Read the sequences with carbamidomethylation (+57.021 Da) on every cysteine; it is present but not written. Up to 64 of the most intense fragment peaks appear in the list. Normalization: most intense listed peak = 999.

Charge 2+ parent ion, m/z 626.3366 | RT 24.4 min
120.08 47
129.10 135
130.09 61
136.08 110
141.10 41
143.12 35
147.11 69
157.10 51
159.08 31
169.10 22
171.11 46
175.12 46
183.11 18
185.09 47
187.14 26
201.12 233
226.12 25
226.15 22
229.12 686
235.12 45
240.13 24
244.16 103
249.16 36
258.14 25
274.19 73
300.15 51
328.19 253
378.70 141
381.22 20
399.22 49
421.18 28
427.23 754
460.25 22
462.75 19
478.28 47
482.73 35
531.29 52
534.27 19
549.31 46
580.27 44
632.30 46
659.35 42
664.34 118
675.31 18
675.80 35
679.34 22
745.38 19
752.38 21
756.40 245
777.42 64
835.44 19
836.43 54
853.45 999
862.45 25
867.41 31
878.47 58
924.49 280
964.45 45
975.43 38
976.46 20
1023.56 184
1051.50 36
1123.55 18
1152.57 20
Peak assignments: y1 (175.12); y2 (274.19); y4 (460.25); y5 (531.29); y6 (659.35); y7 (756.40); y7++ (378.70); y8 (853.45); y8++ (427.23); y9 (924.49); y9++ (462.75); y10 (1023.56); b2 (229.12); b3 (328.19); b4 (399.22); y8-H2O (835.44); y8-NH3 (836.43); a2 (201.12); internal AP-CO (141.10); internal VA-CO (143.12); internal AP (169.10); internal VA (171.11); internal PQ (226.12); internal EVA (300.15); internal PPQAGE (580.27)
Ranked matches:
- VEVAPPQAGEVR, very strong, 99%
Modifications: none
Chemical formula: C54H90N16O18
Monoisotopic mass: 1250.6619 Da
Precursor mass error: -2.6 ppm
Explained intensity: 72%
Cleavages seen: 9 of 11
Observed mass: 1250.659 Da

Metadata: The protease here was trypsin. Instrument: Q Exactive HF, HCD.